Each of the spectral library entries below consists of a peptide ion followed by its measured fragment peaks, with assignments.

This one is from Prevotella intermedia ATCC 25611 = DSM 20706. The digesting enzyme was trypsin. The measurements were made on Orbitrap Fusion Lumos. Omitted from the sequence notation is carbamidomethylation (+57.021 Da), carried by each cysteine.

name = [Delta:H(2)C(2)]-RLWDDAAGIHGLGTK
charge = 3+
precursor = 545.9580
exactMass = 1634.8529
110.071/33% <imm. H>
129.102/24% <y1-H2O>
130.086/20% <y1-NH3>
143.117/4%
147.112/21% <y1>
183.123/5% <b1>
195.087/5% <int(HG)>
248.160/7% <y2>
296.207/6% <b2>
305.181/14% <y3>
306.676/59% <y6++>
308.171/8% <int(GIH)>
356.674/10% <b5++>
363.218/5% <y7++>
363.720/6%
365.192/7% <int(GIHG)>
369.190/4%
391.729/23% <y8++>
392.193/4% <b6++>
418.265/8% <y4>
427.248/16% <y9++>
427.711/4% <b7++>
448.230/8%
462.766/20% <y10++>
466.239/7%
475.287/62% <y5>
478.276/4%
482.286/7% <b3>
484.251/4%
520.278/4% <y11++>
526.275/5%
531.950/4%
534.282/8%
539.954/23% <p-H2O+++>
567.297/5%
581.292/26% <b10++>
594.334/13% <y6-H2O>
597.314/28% <b4>
609.804/34% <b11++>
612.345/91% <y6>
628.417/4%
629.415/7%
652.349/8%
666.345/16% <b12++>
670.834/4% <y13++>
694.856/29% <b13++>
712.340/95% <b5>
723.377/4%
725.430/9% <y7>
731.381/5%
736.375/16% <b14-H2O++>
736.876/16% <b14-H2O++ 13C>
745.379/7% <b14++>
754.387/10%
764.441/4% <y8-H2O>
782.450/59% <y8>
783.377/74% <b6>
826.416/7% <a7>
853.488/25% <y9>
854.414/20% <b7>
883.441/5% <a8>
911.435/100% <b8>
996.524/30% <a9>
1024.519/65% <b9>
Confidence: 85%

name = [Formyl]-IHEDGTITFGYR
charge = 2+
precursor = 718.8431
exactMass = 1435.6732
110.071/15% <imm. H>
114.091/9% <a1>
120.080/3% <imm. F>
129.102/5%
136.075/5% <imm. Y>
138.066/2%
158.092/2% <y1-NH3>
166.061/14%
175.118/9% <y1>
205.144/35%
217.145/3%
220.108/16%
221.092/2% <int(GY)>
233.139/61%
239.114/4% <int(HE-CO)>
249.098/2% <int(HE-H2O)>
251.150/11% <a2>
261.134/39% <b2-H2O>
267.109/9% <int(HE)>
279.145/18% <b2>
291.108/2%
362.182/3%
378.177/3% <y3-NH3>
382.134/2% <int(HED)>
390.177/9% <b3-H2O>
395.203/5% <y3>
408.186/3% <b3>
432.216/1%
505.204/4% <b4-H2O>
542.271/5% <y4>
626.294/2% <y5-NH3>
630.291/1%
630.795/3%
639.297/3% <y11-H2O++>
639.801/4% <y11-H2O++ 13C>
643.320/8% <y5>
645.261/3%
648.304/20% <y11++>
648.805/27% <y11++ 13C>
653.791/1%
660.303/3%
663.274/3% <b6-H2O>
669.309/1%
669.810/2%
681.326/3%
692.332/1%
699.766/2%
700.834/2%
701.335/3%
709.838/14% <p-H2O++>
710.339/20% <p-H2O++ 13C>
720.868/2%
756.403/5% <y6>
857.450/3% <y7>
896.463/2% <y8-H2O>
914.471/31% <y8>
1012.488/2%
1029.497/41% <y9>
1029.622/2%
1114.513/2%
1140.530/11% <y10-H2O>
1158.539/94% <y10>
1159.542/100% <y10 13C>
1295.603/4% <y11>
Confidence: 90%

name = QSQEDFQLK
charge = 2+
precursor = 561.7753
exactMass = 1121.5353
84.044/12% <imm. E-H2O>
86.096/9% <imm. L/I>
101.071/38% <a1>
120.081/15% <imm. F>
126.055/10%
129.066/7%
129.102/24% <y1-H2O>
130.086/17% <y1-NH3>
141.102/9%
147.113/43% <y1>
169.097/7%
170.092/8%
171.076/25%
181.061/8%
188.103/13% <a2>
198.087/24% <b2-H2O>
199.071/22% <b2-NH3>
216.098/21% <b2>
217.137/14%
241.082/13%
242.186/5% <y2-H2O>
245.132/6%
258.109/7% <int(QE)>
260.197/47% <y2>
276.134/13% <int(FQ)>
309.120/47%
326.146/7% <b3-H2O>
327.130/23% <b3-NH3>
356.109/9%
370.245/11% <y3-H2O>
371.229/17% <y3-NH3>
388.256/19% <y3>
391.161/12% <int(DFQ)>
445.224/14% <y7-H2O++>
455.189/7% <b4-H2O>
456.173/6% <b4-NH3>
502.193/7%
520.204/8% <int(QEDF)>
535.324/51% <y4>
536.162/6%
543.765/9%
544.260/11%
552.770/100% <p-H2O++>
553.190/6%
570.215/35% <b5-H2O>
571.205/12% <b5-NH3>
635.300/6%
650.351/53% <y5>
666.393/5%
717.284/17% <b6-H2O>
734.311/6%
761.382/15% <y6-H2O>
779.393/55% <y6>
795.435/6%
845.342/31% <b7-H2O>
872.416/10%
876.441/7%
889.440/6% <y7-H2O>
890.426/27% <y7-NH3>
907.451/18% <y7>
953.504/15%
958.427/8% <b8-H2O>
994.483/19% <y8>
1024.541/11%
Confidence: 99%

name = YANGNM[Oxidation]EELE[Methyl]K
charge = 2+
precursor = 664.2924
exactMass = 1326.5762
101.071/5%
101.107/5% <imm. K>
110.071/11%
116.070/11%
120.080/13%
129.097/7%
129.102/100% <y1-H2O>
130.086/18% <y1-NH3>
136.075/90% <imm. Y>
141.102/5%
147.113/41% <y1>
178.246/11%
200.139/15%
207.113/53% <a2>
226.117/6%
227.102/8%
235.108/27% <b2>
239.150/6%
240.134/6%
258.145/11%
262.140/8%
272.160/13% <y2-H2O>
290.172/14% <y2>
298.005/7%
315.167/7%
349.172/15%
353.180/5%
353.425/7%
403.255/8% <y3>
406.204/6%
456.289/6%
496.240/13%
532.299/8% <y4>
606.278/6%
625.281/8%
628.799/9%
632.315/22%
632.891/24%
647.356/6%
654.324/12%
655.313/8%
658.010/9%
658.342/9%
658.593/6%
744.386/6%
753.345/11%
808.374/9% <y6>
821.346/8%
866.424/8%
915.443/15% <y8-CH4SO>
922.417/8% <y7>
949.462/7%
966.771/7%
972.424/7%
979.440/21% <y8>
1012.451/8%
1029.483/29% <y9-CH4SO>
1036.486/9%
1064.487/29%
1093.485/29% <y9>
1100.515/17% <y10-CH4SO>
1128.487/24%
1164.522/12% <y10>
1175.486/7%
Confidence: 90%